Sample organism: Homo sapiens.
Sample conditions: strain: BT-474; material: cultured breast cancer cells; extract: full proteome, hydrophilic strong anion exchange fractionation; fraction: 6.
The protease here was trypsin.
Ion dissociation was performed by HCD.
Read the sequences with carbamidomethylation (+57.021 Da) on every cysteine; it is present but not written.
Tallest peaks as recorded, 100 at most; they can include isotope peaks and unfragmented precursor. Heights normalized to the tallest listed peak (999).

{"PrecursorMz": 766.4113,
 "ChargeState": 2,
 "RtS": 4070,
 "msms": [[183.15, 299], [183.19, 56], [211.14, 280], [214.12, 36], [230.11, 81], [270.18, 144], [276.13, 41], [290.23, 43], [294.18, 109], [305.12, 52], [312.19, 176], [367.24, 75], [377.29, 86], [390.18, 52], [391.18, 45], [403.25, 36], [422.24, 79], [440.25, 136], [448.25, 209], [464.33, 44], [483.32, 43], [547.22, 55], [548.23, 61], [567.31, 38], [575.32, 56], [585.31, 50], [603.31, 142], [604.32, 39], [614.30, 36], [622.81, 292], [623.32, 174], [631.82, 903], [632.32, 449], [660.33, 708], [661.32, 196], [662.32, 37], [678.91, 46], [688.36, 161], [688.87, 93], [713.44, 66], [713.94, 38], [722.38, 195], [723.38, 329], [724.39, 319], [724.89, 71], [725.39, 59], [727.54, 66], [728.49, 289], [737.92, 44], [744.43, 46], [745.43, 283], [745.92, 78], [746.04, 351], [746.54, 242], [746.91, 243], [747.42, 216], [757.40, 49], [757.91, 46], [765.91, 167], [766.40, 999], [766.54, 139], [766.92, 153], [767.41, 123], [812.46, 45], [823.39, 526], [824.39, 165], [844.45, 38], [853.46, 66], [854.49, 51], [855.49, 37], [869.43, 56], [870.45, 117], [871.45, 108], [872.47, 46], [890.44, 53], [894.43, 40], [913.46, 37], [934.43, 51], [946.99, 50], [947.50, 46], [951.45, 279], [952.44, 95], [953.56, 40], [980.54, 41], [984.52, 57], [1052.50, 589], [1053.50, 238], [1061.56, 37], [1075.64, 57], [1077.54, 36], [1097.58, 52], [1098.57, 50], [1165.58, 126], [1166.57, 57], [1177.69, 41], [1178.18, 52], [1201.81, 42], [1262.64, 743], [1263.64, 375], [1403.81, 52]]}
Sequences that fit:
1. (carb)-LLPLTQYPDSSVR (confidence 99%)
PTMs: carbamylation on the N-terminus
Molecular formula: C68H110N18O22
Theoretical neutral mass: 1530.8042 Da
Intensity explained: 52%
Bonds covered: 8 of 12
Taxon: Homo sapiens
Order taken from the database: P8-D9, S10-R13
Marked peaks: {"183.15": "int. LP-CO", "211.14": "int. LP", "230.11": "int. TQ", "270.18": "b2", "294.18": "int. PLT-H2O", "312.19": "int. PLT", "367.24": "b3", "440.25": "int. PLTQ", "448.25": "y4", "603.31": "int. PLTQY", "604.32": "int. PLTQY M+1", "622.81": "y11-H2O^2", "623.32": "y11-H2O^2 M+1", "631.82": "y11^2", "632.32": "y11^2 M+1", "660.33": "y6", "688.36": "y12^2", "688.87": "y12^2 M+1", "757.40": "precursor-H2O^2", "757.91": "precursor-H2O^2 M+1", "823.39": "y7", "824.39": "y7 M+1", "934.43": "y8-NH3", "951.45": "y8", "1052.50": "y9", "1053.50": "y9 M+1", "1165.58": "y10", "1262.64": "y11", "1263.64": "y11 M+1"}